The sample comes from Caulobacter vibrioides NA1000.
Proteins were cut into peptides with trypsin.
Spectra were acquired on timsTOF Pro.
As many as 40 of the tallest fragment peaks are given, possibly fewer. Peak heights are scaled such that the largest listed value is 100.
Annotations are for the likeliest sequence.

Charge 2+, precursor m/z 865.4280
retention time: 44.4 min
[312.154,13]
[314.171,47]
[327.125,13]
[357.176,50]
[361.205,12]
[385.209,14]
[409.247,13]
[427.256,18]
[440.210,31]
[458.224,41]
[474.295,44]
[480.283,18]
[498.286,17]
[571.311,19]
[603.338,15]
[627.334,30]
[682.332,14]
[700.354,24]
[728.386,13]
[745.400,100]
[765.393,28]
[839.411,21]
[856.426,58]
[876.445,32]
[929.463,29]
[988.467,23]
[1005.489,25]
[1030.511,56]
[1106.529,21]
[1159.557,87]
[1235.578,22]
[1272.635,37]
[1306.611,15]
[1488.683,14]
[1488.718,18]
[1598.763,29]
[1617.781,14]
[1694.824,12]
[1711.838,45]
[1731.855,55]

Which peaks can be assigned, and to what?
361.205,y3 +VDK
474.295,y4 +L
603.338,y5 +E
929.463,y7 +YY
1030.511,y8 +T
1159.557,y9 +E
1272.635,y10 +I
1488.718,y12 +DT
357.176,b3 +LQD
458.224,b4 +T
571.311,b5 +I
700.354,b6 +E
1598.763,y13-H2O
440.210,b4-H2O
856.426,precursor-H2O^2+

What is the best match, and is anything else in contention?
1. LQDTIETYYELVDK, confident, 99%

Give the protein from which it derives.
4-hydroxyphenylpyruvate dioxygenase (CCNA_02616, A0A0H3CB33), residues 264 to 277.

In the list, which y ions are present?
y3, y4, y5, y7, y8, y9, y10 and y12.

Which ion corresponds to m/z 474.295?
m/z: 474.295 | Ion: y4 | Description: the last 4 residues (LVDK), charge 1+

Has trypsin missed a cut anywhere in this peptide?
Missed cleavages: none.